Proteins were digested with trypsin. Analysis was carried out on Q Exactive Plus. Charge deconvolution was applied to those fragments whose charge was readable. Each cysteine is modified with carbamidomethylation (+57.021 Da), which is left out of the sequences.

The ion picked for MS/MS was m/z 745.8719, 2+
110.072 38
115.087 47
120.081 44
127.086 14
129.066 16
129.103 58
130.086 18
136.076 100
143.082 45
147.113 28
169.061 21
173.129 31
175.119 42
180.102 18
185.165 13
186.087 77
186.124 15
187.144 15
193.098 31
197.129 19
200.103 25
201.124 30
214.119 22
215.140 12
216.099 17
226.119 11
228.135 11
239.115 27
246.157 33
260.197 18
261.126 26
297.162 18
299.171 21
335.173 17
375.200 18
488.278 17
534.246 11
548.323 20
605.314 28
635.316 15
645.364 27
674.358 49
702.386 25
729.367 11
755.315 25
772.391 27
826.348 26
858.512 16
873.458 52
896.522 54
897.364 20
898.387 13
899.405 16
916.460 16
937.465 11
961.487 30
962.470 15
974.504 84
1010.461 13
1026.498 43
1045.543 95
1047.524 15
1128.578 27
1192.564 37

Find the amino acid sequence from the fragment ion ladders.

A neutral mass of 1489.729 Da follows from the precursor at m/z 745.8719 with charge 2+.

Reading from the C-terminal end, the y series starts at water plus a proton (19.018):
y1 175.119: +156.101 = R
y2 246.157: +71.038 = A
y3 375.200: +129.043 = E
y4 488.278: +113.078 = L/I
y5 674.358: +186.080 = W
y7 873.458: +199.100 = a gap that could be A + Q
y8 974.504: +101.046 = T
y9 1045.543: +71.039 = A
y10 1192.564: +147.021 = M(+15.99)
From the last y ion to the intact peptide (MH+): 298.17 = a gap (residues unknown)

b-ion ladder, read starting at the N-terminus, from a single proton (1.007):
b2 186.087: +185.080 = a gap that could be A + N, or G + Q
b3 299.171: +113.084 = L/I

Partial sequence: {185.080}LM[+15.9949]AT{199.100}WLEAR. L is written for L/I.

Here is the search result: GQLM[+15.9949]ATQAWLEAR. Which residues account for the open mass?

- GQ: calculated 185.080, observed 185.080
- QA: calculated 199.096, observed 199.100
Total: 1489.735 Da calculated, 1489.729 Da from the precursor.

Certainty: confident
Explained peaks: y1 (175.12); y2 (246.16); y3 (375.20); y4 (488.28); y5 (674.36); y7 (873.46); y8 (974.50); y9 (1045.54); y10 (1192.56); b2 (186.09); b3 (299.17); y10-CH4SO (1128.58); b2-NH3 (169.06)